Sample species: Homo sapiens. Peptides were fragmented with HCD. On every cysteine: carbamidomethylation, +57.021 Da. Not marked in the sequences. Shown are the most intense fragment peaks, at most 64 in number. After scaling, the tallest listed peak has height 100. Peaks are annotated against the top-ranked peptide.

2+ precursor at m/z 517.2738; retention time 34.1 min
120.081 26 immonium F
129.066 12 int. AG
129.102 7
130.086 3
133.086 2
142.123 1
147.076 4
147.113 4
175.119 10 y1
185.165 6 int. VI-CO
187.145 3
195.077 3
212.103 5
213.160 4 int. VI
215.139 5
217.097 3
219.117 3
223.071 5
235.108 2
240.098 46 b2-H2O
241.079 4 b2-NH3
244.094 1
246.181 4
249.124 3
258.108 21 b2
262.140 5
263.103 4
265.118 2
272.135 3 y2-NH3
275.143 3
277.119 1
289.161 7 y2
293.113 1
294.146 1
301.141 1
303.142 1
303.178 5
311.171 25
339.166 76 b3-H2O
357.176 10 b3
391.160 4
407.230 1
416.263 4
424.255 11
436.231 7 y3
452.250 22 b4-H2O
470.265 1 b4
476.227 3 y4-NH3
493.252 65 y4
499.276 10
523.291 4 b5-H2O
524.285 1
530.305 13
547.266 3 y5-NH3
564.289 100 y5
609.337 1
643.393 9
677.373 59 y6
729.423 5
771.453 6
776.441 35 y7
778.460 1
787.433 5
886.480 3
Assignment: EQVIAGFNR (high)
PTMs: none
Elemental formula: C45H72N14O14
Theoretical neutral mass: 1032.5352 Da
Error: -2.1 ppm
From protein: Prefoldin subunit 2 (PFDN2, Q9UHV9)
Location: 24-32
Protein's organism: Homo sapiens
Order taken from the database: E1-Q2